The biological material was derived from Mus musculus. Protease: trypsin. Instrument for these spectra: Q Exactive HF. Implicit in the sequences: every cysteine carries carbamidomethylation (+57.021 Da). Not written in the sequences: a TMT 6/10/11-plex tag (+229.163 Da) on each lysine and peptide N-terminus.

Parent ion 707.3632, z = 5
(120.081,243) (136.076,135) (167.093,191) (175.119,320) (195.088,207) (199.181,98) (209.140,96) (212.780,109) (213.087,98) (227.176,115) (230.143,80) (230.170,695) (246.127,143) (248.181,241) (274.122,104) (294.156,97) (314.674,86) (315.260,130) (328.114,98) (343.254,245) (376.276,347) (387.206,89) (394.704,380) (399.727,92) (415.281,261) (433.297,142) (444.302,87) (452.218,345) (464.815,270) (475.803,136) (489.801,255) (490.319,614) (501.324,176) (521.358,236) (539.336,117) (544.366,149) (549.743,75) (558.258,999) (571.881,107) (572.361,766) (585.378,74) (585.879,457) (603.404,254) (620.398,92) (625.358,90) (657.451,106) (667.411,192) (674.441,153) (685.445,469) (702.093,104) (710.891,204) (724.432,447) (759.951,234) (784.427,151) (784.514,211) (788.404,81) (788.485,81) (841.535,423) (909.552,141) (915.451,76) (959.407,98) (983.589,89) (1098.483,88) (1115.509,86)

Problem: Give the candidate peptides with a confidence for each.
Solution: LTGAIVGHVGDGNFHCILLVDPDDAEEQRR
Chance of being right: 0.99

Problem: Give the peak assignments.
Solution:
- immonium F, 120.081
- internal GH-CO, 167.093
- y1, 175.119
- internal GH, 195.088
- internal IL-CO, 199.181
- internal DP, 213.087
- internal IL, 227.176
- y3²⁺, 230.143
- tag ion, 230.170
- internal CI-CO, 246.127
- internal CI, 274.122
- internal VGH, 294.156
- a1, 315.260
- internal DPD, 328.114
- b1, 343.254
- internal CIL, 387.206
- y6²⁺, 394.704
- b2, 444.302
- y7²⁺, 452.218
- b8²⁺, 489.801
- b3, 501.324
- b9²⁺, 539.336
- a4, 544.366
- y9-NH3²⁺, 549.743
- y9²⁺, 558.258
- b4, 572.361
- b11²⁺, 625.358
- a5, 657.451
- b5, 685.445
- b13²⁺, 710.891
- b14²⁺, 784.427
- b6, 784.514
- y6, 788.404
- b7, 841.535
- y9-NH3, 1098.483
- y9, 1115.509

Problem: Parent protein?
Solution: Probable D-lactate dehydrogenase, mitochondrial (Ldhd, Q7TNG8), residues 391 to 420.

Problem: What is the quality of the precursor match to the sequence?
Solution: The calculated value is m/z 707.3619, and the resulting error is +1.8 ppm.

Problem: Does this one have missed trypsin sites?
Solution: After R29; 1 in total.

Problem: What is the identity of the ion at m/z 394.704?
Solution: The peak at m/z 394.704 is assigned to y6²⁺, which represents the last 6 residues (AEEQRR), charge 2+.